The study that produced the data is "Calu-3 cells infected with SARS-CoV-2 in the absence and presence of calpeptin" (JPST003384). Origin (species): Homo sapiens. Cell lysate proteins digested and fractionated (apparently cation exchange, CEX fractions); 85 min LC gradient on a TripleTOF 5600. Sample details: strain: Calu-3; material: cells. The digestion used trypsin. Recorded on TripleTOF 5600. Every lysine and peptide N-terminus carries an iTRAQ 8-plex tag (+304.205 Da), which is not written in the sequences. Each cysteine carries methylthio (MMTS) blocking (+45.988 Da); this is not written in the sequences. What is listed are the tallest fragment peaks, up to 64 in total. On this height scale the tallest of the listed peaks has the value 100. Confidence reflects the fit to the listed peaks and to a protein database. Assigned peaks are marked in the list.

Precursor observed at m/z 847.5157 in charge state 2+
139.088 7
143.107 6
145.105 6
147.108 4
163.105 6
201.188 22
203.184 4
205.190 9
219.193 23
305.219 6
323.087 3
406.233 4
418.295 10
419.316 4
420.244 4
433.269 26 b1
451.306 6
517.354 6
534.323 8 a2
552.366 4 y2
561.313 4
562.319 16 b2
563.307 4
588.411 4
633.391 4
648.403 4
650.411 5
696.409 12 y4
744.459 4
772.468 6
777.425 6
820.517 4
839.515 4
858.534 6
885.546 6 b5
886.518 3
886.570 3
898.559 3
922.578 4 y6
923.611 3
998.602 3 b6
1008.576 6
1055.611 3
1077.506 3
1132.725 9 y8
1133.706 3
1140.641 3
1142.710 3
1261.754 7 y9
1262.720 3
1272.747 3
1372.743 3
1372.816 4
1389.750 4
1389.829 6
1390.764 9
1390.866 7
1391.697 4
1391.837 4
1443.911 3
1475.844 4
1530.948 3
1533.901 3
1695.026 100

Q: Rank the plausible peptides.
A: QEPLLIGSTK [high]